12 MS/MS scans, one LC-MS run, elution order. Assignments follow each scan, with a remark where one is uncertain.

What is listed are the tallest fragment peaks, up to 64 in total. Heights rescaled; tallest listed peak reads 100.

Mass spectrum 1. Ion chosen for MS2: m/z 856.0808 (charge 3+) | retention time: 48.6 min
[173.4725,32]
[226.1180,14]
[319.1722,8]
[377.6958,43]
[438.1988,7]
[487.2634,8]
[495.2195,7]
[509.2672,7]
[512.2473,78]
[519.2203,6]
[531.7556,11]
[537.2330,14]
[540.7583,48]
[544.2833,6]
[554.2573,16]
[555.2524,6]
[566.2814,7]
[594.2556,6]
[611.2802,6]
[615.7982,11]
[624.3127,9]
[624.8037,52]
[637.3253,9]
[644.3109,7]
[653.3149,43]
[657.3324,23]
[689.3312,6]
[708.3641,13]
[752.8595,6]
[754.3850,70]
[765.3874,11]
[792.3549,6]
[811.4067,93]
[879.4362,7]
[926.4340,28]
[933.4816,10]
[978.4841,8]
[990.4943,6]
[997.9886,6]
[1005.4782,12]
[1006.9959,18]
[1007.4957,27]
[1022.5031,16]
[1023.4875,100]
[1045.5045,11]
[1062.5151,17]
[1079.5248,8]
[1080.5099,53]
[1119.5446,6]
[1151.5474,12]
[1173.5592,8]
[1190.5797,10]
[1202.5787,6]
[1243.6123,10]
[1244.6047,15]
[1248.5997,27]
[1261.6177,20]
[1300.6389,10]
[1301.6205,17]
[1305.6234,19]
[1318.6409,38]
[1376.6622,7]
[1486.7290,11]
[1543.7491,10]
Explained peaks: no ion series assigned
Rank 1: no confident match

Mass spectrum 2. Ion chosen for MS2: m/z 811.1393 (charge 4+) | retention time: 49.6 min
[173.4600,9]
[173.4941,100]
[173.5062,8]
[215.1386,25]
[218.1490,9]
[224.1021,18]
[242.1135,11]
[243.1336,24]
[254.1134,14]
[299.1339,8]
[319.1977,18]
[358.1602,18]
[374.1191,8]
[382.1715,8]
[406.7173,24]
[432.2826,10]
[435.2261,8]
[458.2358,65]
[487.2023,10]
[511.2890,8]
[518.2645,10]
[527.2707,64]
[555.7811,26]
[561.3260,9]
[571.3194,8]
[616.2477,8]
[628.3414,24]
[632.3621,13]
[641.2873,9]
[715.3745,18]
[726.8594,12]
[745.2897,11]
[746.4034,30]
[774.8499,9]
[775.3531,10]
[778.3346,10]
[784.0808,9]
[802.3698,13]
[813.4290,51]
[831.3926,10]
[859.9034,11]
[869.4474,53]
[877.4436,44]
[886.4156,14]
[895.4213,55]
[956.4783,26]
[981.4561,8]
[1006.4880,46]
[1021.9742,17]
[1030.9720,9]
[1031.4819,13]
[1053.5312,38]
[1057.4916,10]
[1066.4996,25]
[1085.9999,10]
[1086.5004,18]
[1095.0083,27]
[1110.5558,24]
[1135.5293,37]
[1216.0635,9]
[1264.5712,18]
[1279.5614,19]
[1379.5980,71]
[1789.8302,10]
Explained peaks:
* 458.2358 = y4
* 571.3194 = y5
* 628.3414 = y6
* 715.3745 = y7
* 406.7173 = y8(2+)
* 869.4474 = y9
* 435.2261 = y9(2+)
* 956.4783 = y10
* 1053.5312 = y11
* 527.2707 = y11(2+)
* 1110.5558 = y12
* 555.7811 = y12(2+)
* 726.8594 = y16(2+)
* 242.1135 = b3
* 299.1339 = b4
* 1279.5614 = b14
* 774.8499 = b17(2+)
* 831.3926 = b18(2+)
* 859.9034 = b19(2+)
* 1789.8302 = b20
* 895.4213 = b20(2+)
* 1030.9720 = b23(2+)
* 1066.4996 = b24(2+)
* 1095.0083 = b25(2+)
* 518.2645 = y11-H2O(2+)
* 224.1021 = b3-H2O
* 886.4156 = b20-H2O(2+)
* 1021.9742 = b23-H2O(2+)
* 1057.4916 = b24-H2O(2+)
* 1085.9999 = b25-H2O(2+)
* 1086.5004 = b25-NH3(2+)
* 511.2890 = int. P[Oxidation]GVLGA
* 775.3531 = b17(2+) isotope
* 1031.4819 = b23(2+) isotope
Rank 1: GPSGP[Oxidation]P[Oxidation]GPDGNKGEP[Oxidation]GVLGAP[Oxidation]GTAGPSGPSGLPGER [unlikely, 20%] or GPSGPP[Oxidation]GP[Oxidation]DGNKGEP[Oxidation]GVLGAP[Oxidation]GTAGPSGPSGLPGER [unlikely, 20%] or something unlisted [possible, 60%]
Positional isomers that this scan does not fully resolve.

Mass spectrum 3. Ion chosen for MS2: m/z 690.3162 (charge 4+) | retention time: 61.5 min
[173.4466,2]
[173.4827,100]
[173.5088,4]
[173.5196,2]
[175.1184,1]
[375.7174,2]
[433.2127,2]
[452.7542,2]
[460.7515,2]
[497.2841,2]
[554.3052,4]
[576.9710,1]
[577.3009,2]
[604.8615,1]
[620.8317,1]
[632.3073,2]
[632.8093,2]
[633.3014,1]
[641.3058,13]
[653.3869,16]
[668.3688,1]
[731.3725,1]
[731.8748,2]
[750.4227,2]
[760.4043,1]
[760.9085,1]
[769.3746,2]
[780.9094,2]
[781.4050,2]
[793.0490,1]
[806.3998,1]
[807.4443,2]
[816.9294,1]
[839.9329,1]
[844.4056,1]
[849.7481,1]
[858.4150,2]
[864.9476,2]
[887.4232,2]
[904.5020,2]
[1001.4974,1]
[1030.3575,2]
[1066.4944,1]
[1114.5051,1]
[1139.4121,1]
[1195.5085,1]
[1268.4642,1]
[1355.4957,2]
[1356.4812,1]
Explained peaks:
* 731.3725 = y13(2+)
* 780.9094 = y14(2+)
* 864.9476 = y16(2+)
* 576.9710 = y16(3+)
* 1030.3575 = b7
* 577.3009 = y16(3+) isotope
* 731.8748 = y13(2+) isotope
* 781.4050 = y14(2+) isotope
Rank 1: K[Carboxymethyl]HWDDC[Carboxymethyl]EPAVSTRPSDIVIGQC[Carboxymethyl]K [unlikely, 35%] or something unlisted [likely, 65%]

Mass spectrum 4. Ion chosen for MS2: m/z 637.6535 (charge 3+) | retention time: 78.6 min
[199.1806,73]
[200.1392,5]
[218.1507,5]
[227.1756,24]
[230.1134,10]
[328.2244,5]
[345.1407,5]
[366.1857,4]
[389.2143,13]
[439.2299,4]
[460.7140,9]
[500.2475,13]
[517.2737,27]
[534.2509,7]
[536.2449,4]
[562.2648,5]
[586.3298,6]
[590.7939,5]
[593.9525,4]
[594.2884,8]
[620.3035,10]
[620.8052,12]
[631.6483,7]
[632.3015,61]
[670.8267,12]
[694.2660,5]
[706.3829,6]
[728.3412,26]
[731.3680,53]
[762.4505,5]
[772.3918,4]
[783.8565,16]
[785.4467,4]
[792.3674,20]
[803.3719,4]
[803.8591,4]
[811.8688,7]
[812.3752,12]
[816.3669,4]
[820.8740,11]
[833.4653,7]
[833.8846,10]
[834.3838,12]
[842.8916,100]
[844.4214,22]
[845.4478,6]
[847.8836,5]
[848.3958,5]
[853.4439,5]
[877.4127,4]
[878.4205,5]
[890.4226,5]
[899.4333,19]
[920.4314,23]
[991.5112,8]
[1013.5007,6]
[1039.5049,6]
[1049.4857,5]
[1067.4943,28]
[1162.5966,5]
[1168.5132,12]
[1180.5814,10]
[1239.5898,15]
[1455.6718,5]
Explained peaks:
* 218.1507 = y2
* 389.2143 = y4
* 517.2737 = y5
* 632.3015 = y6
* 731.3680 = y7
* 366.1857 = y7(2+)
* 991.5112 = y9
* 1239.5898 = y11
* 620.3035 = y11(2+)
* 670.8267 = y12(2+)
* 1455.6718 = y13
* 728.3412 = y13(2+)
* 792.3674 = y14(2+)
* 842.8916 = y15(2+)
* 562.2648 = y15(3+)
* 899.4333 = y16(2+)
* 227.1756 = b2
* 328.2244 = b3
* 920.4314 = b8
* 1067.4943 = b9
* 1180.5814 = b10
* 200.1392 = y2-H2O
* 500.2475 = y5-NH3
* 783.8565 = y14-NH3(2+)
* 833.8846 = y15-H2O(2+)
* 834.3838 = y15-NH3(2+)
* 890.4226 = y16-H2O(2+)
* 1049.4857 = b9-H2O
* 199.1806 = a2
* 1039.5049 = a9
* 631.6483 = precursor-H2O(3+)
* 230.1134 = int. TQ
* 345.1407 = int. TQD
* 620.8052 = y11(2+) isotope
Rank 1: ILTQDTPEFLVDQGNAK + a sodium ion in place of a proton (+21.982 Da) (site open) [probable, 90%]

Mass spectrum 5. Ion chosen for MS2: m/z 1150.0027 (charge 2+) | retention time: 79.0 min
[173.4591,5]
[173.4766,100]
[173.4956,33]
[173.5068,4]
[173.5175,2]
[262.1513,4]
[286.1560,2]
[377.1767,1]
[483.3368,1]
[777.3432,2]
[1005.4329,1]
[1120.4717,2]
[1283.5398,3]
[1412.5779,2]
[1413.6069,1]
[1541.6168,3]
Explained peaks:
* 262.1513 = y2
* 377.1767 = y3
* 777.3432 = y7
* 1005.4329 = y9
* 1120.4717 = y10
* 1283.5398 = y11
* 1412.5779 = y12
* 1541.6168 = y13
* 286.1560 = b2
Rank 1: VWTSGQVEEYDLDGDDIN[Deamidated]SR [probable, 90%]

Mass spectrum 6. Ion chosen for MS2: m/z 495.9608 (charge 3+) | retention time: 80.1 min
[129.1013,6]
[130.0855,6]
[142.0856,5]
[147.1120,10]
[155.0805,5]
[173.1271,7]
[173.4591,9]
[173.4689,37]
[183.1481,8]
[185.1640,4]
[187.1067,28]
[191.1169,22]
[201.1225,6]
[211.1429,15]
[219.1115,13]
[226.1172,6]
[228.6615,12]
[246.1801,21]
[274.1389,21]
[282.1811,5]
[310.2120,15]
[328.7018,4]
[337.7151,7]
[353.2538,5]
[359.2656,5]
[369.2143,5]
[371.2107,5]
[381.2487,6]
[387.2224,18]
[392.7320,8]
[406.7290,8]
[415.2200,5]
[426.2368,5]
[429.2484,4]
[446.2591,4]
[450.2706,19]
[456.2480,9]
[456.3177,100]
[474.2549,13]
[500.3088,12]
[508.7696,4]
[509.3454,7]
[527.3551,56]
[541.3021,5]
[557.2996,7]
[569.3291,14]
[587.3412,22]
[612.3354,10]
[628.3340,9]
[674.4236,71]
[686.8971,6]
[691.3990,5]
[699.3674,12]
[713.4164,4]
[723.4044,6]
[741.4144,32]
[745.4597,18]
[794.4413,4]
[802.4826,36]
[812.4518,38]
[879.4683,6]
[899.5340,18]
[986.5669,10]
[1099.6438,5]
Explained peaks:
* 147.1120 = y1
* 246.1801 = y2
* 359.2656 = y3
* 456.3177 = y4
* 228.6615 = y4(2+)
* 527.3551 = y5
* 674.4236 = y6
* 337.7151 = y6(2+)
* 745.4597 = y7
* 802.4826 = y8
* 899.5340 = y9
* 450.2706 = y9(2+)
* 986.5669 = y10
* 1099.6438 = y11
* 686.8971 = y13(2+)
* 201.1225 = b2
* 387.2224 = b3
* 500.3088 = b4
* 587.3412 = b5
* 741.4144 = b7
* 371.2107 = b7(2+)
* 812.4518 = b8
* 406.7290 = b8(2+)
* 129.1013 = y1-H2O
* 130.0855 = y1-NH3
* 369.2143 = b3-H2O
* 569.3291 = b5-H2O
* 723.4044 = b7-H2O
* 794.4413 = b8-H2O
* 612.3354 = b12-NH3(2+)
* 173.1271 = a2
* 713.4164 = a7
* 155.0805 = int. PG
* 183.1481 = int. PL-CO
* 191.1169 = int. AF-CO
* 211.1429 = int. PL
* 219.1115 = int. AF
* 226.1172 = int. PGA
* 274.1389 = int. SK[Carboxymethyl]
* 282.1811 = int. APL
* 310.2120 = int. PLV
* 381.2487 = int. APLV
* 429.2484 = int. FAPL
* 474.2549 = int. SK[Carboxymethyl]IS
Rank 1: ISK[Carboxymethyl]ISPGAFAPLVK [likely, 75%] or something unlisted [unlikely, 25%]

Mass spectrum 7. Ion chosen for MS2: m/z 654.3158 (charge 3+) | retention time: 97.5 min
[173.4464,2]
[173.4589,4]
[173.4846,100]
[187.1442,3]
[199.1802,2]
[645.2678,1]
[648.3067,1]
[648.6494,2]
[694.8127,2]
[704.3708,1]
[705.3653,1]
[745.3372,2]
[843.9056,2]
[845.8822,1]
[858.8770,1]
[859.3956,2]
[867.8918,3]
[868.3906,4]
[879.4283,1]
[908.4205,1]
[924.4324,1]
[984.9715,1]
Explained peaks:
* 867.8918 = y16(2+)
* 924.4324 = y17(2+)
* 858.8770 = y16-H2O(2+)
* 199.1802 = a2
* 648.3067 = precursor-H2O(3+)
* 648.6494 = precursor-NH3(3+)
* 868.3906 = y16(2+) isotope
Rank 1: LLSNLFANYAGADTPVEK and a calcium ion in place of two protons (+37.947 Da), position not fixed by the fragments [possible, 40%] or something unlisted [possible, 60%]

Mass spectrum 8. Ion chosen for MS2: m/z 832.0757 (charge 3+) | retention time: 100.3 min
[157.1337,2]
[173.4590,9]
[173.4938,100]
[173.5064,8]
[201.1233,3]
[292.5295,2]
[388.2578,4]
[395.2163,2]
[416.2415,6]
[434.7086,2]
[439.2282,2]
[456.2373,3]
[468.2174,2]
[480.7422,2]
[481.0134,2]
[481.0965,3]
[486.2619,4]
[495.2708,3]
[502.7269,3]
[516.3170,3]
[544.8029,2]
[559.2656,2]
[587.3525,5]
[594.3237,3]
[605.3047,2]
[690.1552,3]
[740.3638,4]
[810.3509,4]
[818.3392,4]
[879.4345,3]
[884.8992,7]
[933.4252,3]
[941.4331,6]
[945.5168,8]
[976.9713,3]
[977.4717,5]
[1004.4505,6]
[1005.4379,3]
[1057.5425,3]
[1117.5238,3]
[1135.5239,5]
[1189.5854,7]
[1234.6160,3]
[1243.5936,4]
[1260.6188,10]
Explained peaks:
* 388.2578 = y4
* 516.3170 = y5
* 587.3525 = y6
* 416.2415 = y8(2+)
* 945.5168 = y9
* 1189.5854 = y11
* 1260.6188 = y12
* 1135.5239 = b12
* 1234.6160 = b13
* 1057.5425 = y10-NH3
* 1243.5936 = y12-NH3
* 818.3392 = b9-H2O
* 1004.4505 = b11-H2O
* 1005.4379 = b11-NH3
* 1117.5238 = b12-H2O
Rank 1: VSN[Deamidated]GAGTM[Oxidation]TVSLVADENPFAQGALK [probable, 90%]

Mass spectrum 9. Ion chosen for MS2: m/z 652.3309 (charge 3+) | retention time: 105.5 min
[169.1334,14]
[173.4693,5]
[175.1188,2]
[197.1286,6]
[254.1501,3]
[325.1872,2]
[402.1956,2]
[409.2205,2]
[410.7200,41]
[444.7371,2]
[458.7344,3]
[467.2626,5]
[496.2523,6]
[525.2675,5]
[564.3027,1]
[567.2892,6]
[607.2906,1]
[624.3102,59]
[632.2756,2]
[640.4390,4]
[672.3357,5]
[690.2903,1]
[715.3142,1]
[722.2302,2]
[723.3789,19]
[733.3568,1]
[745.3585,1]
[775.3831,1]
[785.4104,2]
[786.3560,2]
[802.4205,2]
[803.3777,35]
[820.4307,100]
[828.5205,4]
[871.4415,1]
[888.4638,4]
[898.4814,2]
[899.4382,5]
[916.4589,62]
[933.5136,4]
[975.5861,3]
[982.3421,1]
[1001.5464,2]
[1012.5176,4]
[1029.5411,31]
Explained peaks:
* 175.1188 = y1
* 775.3831 = b7
* 888.4638 = b8
* 444.7371 = b8(2+)
* 1001.5464 = b9
* 871.4415 = b8-NH3
Rank 1: TFRPAAMLIERSSDFGR selected as M+1 [possible, 60%] or something unlisted [possible, 40%]

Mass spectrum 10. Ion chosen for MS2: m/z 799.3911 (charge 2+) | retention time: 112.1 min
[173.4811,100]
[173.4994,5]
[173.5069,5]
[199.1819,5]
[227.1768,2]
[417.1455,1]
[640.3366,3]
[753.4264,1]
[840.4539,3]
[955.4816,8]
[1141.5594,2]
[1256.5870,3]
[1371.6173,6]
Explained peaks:
* 640.3366 = y6
* 753.4264 = y7
* 840.4539 = y8
* 955.4816 = y9
* 1141.5594 = y10
* 1256.5870 = y11
* 1371.6173 = y12
* 227.1768 = b2
* 199.1819 = a2
* 417.1455 = int. DN[Deamidated]W
Rank 1: LLDN[Deamidated]WDSLGSTFTK [confident, 99%]

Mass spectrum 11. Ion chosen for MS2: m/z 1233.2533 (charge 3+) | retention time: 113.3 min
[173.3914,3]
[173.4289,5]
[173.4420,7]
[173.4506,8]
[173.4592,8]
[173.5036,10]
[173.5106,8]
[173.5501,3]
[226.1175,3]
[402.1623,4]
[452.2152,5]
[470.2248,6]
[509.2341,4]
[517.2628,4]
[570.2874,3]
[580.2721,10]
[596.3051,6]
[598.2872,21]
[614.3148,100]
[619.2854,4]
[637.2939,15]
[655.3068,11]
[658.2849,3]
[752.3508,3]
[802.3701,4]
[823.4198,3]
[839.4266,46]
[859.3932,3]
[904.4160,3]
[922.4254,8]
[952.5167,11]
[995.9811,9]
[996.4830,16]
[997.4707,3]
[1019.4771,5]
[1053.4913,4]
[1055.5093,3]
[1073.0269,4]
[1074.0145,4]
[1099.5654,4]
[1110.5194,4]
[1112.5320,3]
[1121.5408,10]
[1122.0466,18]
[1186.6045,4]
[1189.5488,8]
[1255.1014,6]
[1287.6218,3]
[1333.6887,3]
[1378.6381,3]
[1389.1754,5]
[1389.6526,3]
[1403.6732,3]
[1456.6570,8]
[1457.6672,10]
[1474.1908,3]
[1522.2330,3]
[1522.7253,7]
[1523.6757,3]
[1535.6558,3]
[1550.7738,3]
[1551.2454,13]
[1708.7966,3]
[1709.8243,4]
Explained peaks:
* 517.2628 = y4
* 614.3148 = y5
* 839.4266 = y7
* 952.5167 = y8
* 1099.5654 = y9
* 1186.6045 = y10
* 1333.6887 = y11
* 1709.8243 = y15
* 995.9811 = y18(2+)
* 1073.0269 = y20(2+)
* 1121.5408 = y21(2+)
* 1255.1014 = y24(2+)
* 1522.2330 = y30(2+)
* 402.1623 = b5
* 598.2872 = b7
* 655.3068 = b8
* 752.3508 = b9
* 922.4254 = b11
* 1019.4771 = b12
* 1189.5488 = b14
* 1456.6570 = b17
* 596.3051 = y5-H2O
* 1112.5320 = y21-H2O(2+)
* 580.2721 = b7-H2O
* 637.2939 = b8-H2O
* 904.4160 = b11-H2O
* 570.2874 = a7
* 226.1175 = int. PQ
* 996.4830 = y18(2+) isotope
* 1122.0466 = y21(2+) isotope
* 1457.6672 = b17 isotope
* 1522.7253 = y30(2+) isotope
Rank 1: TGDAGPVGPP[Oxidation]GPP[Oxidation]GPP[Oxidation]GPPGPPSGGFDFSFLPQPP[Oxidation]QEK [unlikely, 35%] or something unlisted [likely, 65%]

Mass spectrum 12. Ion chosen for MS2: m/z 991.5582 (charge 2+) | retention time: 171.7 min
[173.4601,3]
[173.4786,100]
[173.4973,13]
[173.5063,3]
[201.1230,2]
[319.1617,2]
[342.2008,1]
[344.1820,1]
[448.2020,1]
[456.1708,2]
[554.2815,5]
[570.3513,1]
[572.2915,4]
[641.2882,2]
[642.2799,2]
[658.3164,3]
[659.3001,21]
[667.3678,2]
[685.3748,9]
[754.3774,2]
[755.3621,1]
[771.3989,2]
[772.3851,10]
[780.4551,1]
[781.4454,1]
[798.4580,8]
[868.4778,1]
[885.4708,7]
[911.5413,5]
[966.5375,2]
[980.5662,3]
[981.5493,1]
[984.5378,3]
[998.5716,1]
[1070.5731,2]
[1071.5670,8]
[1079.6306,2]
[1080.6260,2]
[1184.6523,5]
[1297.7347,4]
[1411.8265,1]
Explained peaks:
* 319.1617 = y3
* 448.2020 = y4
* 659.3001 = y6
* 772.3851 = y7
* 885.4708 = y8
* 984.5378 = y9
* 1071.5670 = y10
* 1184.6523 = y11
* 1297.7347 = y12
* 342.2008 = b3
* 572.2915 = b5
* 685.3748 = b6
* 798.4580 = b7
* 911.5413 = b8
* 998.5716 = b9
* 641.2882 = y6-H2O
* 642.2799 = y6-NH3
* 754.3774 = y7-H2O
* 755.3621 = y7-NH3
* 966.5375 = y9-H2O
* 554.2815 = b5-H2O
* 667.3678 = b6-H2O
* 780.4551 = b7-H2O
* 980.5662 = b9-H2O
* 1079.6306 = b10-H2O
* 201.1230 = a2
* 344.1820 = int. ITE
* 456.1708 = int. PNEN[Deamidated]
* 1080.6260 = b10-H2O isotope
Rank 1: DIITEILISVLLPNEN[Deamidated]GK [probable, 95%]

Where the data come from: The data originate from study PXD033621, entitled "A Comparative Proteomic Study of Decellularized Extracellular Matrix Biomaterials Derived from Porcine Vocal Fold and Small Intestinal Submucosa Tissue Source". The sample originates from Sus scrofa. Sample details: material: vocal fold; treatment: native (not decellularized). Proteins were subjected to digestion with trypsin. MS/MS acquired on Orbitrap Fusion.